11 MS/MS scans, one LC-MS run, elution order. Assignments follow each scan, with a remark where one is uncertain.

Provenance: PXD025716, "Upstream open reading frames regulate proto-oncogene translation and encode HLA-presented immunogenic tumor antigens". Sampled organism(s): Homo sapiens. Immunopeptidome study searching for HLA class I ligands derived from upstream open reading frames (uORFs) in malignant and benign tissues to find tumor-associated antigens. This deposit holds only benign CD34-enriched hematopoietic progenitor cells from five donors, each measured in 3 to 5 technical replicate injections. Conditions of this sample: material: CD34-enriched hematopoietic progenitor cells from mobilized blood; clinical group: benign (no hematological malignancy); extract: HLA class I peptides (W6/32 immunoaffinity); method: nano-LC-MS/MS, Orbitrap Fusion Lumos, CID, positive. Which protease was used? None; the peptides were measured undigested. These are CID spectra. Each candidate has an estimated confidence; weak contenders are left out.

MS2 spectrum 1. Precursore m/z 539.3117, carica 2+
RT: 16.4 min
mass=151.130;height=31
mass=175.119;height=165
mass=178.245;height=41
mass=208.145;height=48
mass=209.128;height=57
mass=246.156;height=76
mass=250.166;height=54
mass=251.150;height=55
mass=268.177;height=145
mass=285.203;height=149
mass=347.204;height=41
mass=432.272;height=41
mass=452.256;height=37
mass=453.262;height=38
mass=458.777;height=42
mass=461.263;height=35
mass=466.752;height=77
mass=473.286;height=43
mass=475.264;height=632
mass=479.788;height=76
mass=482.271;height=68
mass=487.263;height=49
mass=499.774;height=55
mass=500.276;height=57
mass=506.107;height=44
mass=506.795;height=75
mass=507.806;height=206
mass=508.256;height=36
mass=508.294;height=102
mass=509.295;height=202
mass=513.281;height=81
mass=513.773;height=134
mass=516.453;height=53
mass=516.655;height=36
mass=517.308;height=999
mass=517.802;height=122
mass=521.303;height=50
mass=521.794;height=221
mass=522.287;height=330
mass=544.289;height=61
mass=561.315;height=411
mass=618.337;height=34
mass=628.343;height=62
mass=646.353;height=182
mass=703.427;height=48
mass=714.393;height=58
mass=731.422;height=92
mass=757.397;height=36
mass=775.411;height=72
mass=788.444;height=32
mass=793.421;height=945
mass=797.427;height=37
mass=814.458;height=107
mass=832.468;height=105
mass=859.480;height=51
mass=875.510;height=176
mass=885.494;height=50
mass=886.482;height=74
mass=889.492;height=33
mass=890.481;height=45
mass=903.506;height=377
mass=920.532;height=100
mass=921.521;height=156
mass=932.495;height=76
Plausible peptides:
#1 KRFEGLTAR (99%)
Order not fixed by the main ion series: none
Peak identities: {"y1": 175.119, "y2": 246.156, "b2-NH3": 268.177, "b2": 285.203, "y3": 347.204, "b3": 432.272, "b8++": 452.256, "y8-NH3++": 466.752, "y8++": 475.264, "y5": 517.308, "b4-NH3": 544.289, "b4": 561.315, "b5": 618.337, "y6-H2O": 628.343, "y6": 646.353, "a6": 703.427, "b6-NH3": 714.393, "b6": 731.422, "y7-H2O": 775.411, "y7": 793.421, "b7-H2O": 814.458, "b7": 832.468, "a8": 875.510, "b8-H2O": 885.494, "b8-NH3": 886.482, "b8": 903.506, "y8-NH3": 932.495}

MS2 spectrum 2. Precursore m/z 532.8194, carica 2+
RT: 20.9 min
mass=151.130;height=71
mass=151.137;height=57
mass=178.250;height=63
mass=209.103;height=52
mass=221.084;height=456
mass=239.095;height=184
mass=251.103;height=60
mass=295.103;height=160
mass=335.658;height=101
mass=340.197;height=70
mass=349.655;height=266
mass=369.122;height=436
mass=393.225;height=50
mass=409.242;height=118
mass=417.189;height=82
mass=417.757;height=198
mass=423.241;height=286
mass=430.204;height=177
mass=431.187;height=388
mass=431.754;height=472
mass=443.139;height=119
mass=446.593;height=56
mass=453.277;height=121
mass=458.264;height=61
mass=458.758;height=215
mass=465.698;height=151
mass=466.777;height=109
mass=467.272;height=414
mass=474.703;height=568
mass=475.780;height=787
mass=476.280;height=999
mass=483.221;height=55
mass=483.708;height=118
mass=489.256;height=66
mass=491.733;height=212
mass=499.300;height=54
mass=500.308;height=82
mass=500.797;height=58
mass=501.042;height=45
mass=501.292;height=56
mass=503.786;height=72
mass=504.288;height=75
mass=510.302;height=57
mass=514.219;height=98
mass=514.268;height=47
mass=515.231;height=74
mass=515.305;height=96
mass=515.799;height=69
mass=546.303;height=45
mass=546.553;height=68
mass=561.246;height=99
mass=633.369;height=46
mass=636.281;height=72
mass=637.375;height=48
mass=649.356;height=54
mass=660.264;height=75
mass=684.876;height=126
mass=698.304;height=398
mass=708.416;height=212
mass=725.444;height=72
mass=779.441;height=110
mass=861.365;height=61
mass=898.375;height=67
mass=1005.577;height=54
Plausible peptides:
#1 RRVEIAHAL (90%)
Order not fixed by the main ion series: R1-A6
Peak identities: {"y3": 340.197, "y4-H2O": 393.225, "b7-NH3++": 423.241, "b7++": 431.754, "b8-H2O++": 458.264, "b8-NH3++": 458.758, "b8++": 467.272, "b5-NH3": 637.375, "b6-NH3": 708.416, "b6": 725.444}

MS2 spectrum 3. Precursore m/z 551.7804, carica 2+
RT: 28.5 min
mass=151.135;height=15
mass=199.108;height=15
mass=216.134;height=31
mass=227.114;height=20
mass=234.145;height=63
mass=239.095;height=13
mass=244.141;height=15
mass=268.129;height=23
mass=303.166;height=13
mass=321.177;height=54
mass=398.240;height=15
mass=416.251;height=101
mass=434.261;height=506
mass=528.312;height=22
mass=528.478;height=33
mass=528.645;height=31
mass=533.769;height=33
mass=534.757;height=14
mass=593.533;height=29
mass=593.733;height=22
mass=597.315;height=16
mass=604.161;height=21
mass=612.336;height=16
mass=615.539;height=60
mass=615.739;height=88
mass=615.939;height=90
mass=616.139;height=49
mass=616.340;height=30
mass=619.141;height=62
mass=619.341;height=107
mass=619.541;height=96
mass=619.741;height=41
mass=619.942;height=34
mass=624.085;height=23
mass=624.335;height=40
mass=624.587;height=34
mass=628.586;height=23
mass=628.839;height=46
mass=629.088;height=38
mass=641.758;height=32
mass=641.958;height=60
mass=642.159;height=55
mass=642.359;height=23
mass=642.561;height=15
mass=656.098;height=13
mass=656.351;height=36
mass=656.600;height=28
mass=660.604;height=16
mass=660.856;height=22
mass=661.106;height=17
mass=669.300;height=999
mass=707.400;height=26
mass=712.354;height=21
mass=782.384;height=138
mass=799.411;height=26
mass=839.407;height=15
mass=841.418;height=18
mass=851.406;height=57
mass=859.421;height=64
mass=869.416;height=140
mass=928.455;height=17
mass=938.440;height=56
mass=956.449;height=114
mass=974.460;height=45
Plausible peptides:
#1 SRFYDLSSK (99%)
Order not fixed by the main ion series: S1-R2, Y4-D5
Peak identities: {"y2-H2O": 216.134, "b2-NH3": 227.114, "y2": 234.145, "b2": 244.141, "y3-H2O": 303.166, "y3": 321.177, "y4-H2O": 416.251, "y4": 434.261, "b5": 669.300, "y6": 712.354, "b6": 782.384, "y7-H2O": 841.418, "b7-H2O": 851.406, "y7": 859.421, "b7": 869.416, "a8": 928.455, "b8-H2O": 938.440, "b8": 956.449}

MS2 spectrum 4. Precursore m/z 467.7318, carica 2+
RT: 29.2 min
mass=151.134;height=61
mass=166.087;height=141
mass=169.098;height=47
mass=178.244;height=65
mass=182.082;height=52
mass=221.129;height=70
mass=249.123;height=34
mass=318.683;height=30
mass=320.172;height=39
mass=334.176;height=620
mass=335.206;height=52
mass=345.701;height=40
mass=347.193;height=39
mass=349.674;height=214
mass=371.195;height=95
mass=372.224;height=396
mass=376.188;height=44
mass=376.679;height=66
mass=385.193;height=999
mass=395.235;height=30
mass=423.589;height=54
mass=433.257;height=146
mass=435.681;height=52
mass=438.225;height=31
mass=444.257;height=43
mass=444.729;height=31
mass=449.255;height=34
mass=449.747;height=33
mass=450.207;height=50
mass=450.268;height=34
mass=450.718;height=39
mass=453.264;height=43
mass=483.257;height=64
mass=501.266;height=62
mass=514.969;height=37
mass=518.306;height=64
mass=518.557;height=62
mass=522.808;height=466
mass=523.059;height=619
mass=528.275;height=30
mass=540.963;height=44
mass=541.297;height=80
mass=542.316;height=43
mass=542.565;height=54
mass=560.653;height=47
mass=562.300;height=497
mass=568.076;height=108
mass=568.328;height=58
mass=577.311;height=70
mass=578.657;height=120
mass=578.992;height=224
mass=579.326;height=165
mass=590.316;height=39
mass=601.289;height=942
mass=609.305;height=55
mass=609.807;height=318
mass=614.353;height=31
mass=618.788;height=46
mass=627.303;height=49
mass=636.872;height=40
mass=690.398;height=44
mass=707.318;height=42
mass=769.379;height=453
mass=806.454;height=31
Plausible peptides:
#1 ARMGGQPAF (95%)
Order not fixed by the main ion series: A1-R2, M3-Q6
Peak identities: {"y1": 166.087, "int(PA)": 169.098, "y3": 334.176, "b7++": 349.674, "b8-H2O++": 376.188, "b8-NH3++": 376.679, "b8++": 385.193, "b6": 601.289, "y7": 707.318, "b8": 769.379}

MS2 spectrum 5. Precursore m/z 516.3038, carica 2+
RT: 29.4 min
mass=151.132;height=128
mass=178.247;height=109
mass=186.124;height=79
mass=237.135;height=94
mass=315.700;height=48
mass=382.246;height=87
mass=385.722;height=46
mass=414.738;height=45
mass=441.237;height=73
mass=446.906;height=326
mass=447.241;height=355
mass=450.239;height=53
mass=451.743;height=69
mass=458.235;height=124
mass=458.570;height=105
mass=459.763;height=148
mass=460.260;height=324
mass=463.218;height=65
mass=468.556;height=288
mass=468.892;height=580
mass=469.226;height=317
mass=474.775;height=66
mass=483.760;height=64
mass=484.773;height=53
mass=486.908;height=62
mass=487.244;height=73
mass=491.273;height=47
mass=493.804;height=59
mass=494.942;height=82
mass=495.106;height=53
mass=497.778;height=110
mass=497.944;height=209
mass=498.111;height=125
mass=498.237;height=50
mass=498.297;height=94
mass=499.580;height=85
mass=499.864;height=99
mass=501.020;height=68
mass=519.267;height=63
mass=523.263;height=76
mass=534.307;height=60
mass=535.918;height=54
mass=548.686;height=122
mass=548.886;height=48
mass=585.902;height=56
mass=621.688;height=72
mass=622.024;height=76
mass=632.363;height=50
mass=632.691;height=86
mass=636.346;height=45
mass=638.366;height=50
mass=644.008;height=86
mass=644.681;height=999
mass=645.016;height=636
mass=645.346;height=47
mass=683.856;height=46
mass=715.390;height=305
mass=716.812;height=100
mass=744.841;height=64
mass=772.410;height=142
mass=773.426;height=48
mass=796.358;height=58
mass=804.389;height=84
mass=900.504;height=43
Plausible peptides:
#1 SRFQPVGKL (90%)
Order not fixed by the main ion series: S1-Q4, P5-V6
Peak identities: {"a4": 491.273, "b4": 519.267, "b6": 715.390, "b7": 772.410, "b8": 900.504}

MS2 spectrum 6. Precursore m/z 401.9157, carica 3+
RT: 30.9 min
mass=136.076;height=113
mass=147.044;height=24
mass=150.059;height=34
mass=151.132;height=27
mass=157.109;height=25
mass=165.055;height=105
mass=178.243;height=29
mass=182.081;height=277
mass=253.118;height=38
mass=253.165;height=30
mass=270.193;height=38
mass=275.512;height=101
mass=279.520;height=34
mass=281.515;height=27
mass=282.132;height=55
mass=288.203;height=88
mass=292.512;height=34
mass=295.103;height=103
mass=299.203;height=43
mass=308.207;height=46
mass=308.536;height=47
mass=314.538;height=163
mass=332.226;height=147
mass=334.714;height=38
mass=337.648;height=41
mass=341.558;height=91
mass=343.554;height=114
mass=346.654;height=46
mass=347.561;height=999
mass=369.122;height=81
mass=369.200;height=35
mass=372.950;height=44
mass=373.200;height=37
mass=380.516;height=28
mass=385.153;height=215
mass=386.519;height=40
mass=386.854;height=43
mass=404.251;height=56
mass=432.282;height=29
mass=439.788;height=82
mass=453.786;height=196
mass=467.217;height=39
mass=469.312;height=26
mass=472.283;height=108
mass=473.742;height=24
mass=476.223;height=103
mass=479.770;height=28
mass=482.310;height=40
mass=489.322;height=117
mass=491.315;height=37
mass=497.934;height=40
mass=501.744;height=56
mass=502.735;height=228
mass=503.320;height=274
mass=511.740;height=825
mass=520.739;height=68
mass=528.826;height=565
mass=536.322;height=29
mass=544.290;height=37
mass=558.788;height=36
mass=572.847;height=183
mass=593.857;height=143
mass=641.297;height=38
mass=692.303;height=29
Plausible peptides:
#1 RRLLERVVY (99%)
Order not fixed by the main ion series: R6-V8
Peak identities: {"Y immonium": 136.076, "b2++": 157.109, "y1": 182.081, "b4++": 270.193, "b5++": 334.714, "b6-NH3++": 404.251, "b7-NH3++": 453.786, "b8-NH3++": 503.320, "y4": 536.322}

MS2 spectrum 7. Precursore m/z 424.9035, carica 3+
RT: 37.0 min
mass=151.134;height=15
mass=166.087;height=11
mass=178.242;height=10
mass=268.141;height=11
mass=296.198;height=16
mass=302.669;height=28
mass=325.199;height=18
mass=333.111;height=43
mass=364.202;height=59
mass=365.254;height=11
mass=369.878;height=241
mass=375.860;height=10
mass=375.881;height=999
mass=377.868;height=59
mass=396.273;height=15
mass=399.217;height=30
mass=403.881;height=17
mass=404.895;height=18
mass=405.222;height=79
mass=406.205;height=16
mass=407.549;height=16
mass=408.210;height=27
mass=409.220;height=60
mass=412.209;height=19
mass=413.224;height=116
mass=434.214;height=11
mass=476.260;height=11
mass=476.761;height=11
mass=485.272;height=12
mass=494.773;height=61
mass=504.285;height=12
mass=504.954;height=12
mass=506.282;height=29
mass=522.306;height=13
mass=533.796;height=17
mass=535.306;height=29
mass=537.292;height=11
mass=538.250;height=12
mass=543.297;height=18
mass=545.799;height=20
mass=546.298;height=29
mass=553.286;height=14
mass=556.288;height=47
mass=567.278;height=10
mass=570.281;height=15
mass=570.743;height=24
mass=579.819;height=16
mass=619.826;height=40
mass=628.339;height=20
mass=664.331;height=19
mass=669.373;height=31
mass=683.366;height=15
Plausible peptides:
#1 QRYRLFSRF (90%)
Order not fixed by the main ion series: Q1-R2, Y3-R4
Peak identities: {"y1": 166.087, "b2-NH3": 268.141, "b4++": 302.669, "y3": 409.220, "b7++": 476.260, "b7++ M+1": 476.761, "y7++": 494.773, "b8-NH3++": 545.799, "y4": 556.288, "y5": 669.373}

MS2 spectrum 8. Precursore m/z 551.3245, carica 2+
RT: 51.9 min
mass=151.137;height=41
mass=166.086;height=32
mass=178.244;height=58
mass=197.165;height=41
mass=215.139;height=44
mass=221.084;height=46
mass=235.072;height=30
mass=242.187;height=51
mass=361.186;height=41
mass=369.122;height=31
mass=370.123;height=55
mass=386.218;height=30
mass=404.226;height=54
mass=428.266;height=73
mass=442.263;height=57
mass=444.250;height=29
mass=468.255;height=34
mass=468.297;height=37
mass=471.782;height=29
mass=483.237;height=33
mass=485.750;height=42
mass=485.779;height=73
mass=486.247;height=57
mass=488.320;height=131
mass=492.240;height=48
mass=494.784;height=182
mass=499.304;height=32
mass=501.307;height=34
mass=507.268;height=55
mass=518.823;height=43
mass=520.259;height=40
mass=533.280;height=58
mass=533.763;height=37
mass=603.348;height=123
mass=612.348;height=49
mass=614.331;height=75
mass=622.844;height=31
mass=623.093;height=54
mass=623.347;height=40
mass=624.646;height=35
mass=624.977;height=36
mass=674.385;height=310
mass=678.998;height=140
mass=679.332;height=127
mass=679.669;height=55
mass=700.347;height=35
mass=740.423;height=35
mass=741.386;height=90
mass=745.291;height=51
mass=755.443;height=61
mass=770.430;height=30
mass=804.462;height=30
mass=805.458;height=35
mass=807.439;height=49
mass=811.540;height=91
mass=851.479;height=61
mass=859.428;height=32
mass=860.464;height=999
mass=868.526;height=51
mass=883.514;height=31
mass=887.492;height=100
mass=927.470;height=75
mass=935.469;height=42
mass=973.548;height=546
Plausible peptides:
#1 KLWADRISL (99%)
Order not fixed by the main ion series: none
Peak identities: {"b2": 242.187, "b3": 428.266, "b7++": 442.263, "b8++": 485.779, "y4": 488.320, "b4": 499.304, "y5": 603.348, "b5": 614.331, "y6": 674.385, "b6": 770.430, "y7": 860.464, "b7": 883.514, "y8": 973.548}

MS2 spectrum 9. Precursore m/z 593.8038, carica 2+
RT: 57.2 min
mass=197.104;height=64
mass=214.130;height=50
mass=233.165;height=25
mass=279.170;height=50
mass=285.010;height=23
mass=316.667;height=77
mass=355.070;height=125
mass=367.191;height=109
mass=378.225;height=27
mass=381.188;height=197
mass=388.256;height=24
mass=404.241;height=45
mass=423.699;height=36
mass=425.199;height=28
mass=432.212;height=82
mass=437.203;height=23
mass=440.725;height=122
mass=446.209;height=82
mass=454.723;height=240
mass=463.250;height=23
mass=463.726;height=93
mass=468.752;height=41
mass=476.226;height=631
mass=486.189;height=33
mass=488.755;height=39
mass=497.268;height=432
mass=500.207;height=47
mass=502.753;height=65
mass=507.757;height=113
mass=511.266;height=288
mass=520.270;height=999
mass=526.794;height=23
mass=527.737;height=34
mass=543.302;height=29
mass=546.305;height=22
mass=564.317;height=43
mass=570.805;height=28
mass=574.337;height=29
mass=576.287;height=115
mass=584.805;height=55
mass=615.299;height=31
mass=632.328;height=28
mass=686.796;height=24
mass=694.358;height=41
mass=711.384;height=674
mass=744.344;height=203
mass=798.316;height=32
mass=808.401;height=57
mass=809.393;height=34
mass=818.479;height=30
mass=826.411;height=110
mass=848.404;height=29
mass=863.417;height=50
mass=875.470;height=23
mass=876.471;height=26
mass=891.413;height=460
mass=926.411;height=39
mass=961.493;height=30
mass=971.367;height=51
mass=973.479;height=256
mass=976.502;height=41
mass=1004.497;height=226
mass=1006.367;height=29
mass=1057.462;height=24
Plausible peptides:
#1 GRFDREFLF (99%)
Order not fixed by the main ion series: G1-R2
Peak identities: {"b2-NH3": 197.104, "b2": 214.130, "y2": 279.170, "b5++": 316.667, "b6++": 381.188, "b7-NH3++": 446.209, "b7++": 454.723, "b4": 476.226, "b8-NH3++": 502.753, "b8++": 511.266, "int(REFL)": 546.305, "prec-H2O++": 584.805, "b5-NH3": 615.299, "b5": 632.328, "y5-NH3": 694.358, "y5": 711.384, "b6-NH3": 744.344, "y6-H2O": 808.401, "y6": 826.411, "b7-NH3": 891.413, "y7": 973.479, "b8-NH3": 1004.497}

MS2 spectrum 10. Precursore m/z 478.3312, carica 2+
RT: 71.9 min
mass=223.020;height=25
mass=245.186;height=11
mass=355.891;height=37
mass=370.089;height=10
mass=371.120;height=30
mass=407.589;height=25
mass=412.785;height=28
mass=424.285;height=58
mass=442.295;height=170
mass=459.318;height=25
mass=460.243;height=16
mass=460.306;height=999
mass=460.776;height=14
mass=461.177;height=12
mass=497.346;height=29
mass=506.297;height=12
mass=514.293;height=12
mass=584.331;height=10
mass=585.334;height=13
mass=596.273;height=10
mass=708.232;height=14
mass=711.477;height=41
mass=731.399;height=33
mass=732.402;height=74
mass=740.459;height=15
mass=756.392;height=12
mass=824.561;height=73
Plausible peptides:
#1 KLLAATLLL (55%)
#2 KVVLGLTLL (25%)
#3 AKLIALTLL (10%)
More than one peptide fits the precursor and some of the fragments.
Peak identities for the first candidate: {"y2": 245.186, "b8++": 412.785, "y4": 459.318, "b5": 497.346, "b7": 711.477, "b8": 824.561}

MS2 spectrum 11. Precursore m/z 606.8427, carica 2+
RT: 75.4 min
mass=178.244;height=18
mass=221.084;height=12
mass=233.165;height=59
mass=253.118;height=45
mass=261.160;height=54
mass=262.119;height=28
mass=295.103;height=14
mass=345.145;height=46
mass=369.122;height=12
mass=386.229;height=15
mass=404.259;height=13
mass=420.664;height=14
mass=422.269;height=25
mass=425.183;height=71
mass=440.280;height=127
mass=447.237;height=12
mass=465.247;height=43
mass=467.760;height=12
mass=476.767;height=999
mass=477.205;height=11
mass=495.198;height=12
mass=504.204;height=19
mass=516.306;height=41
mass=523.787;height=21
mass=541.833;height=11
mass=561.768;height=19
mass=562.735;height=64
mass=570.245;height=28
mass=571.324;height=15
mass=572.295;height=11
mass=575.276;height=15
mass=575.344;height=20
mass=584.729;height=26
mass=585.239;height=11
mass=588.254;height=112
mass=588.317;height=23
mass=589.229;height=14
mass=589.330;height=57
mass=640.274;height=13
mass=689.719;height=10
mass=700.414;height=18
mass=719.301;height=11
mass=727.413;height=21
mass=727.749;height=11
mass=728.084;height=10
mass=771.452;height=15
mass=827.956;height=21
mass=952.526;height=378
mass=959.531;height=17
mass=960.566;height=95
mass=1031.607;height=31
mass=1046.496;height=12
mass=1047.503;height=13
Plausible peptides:
#1 FIPSFRLVAY (90%)
Order not fixed by the main ion series: F1-I2, P3-V8
Peak identities: {"a2": 233.165, "y2": 253.118, "b2": 261.160, "y8-H2O++": 467.760, "y8++": 476.767, "b9++": 516.306, "int(PSFRLV)": 700.414, "y8": 952.526, "b8": 960.566, "b9": 1031.607}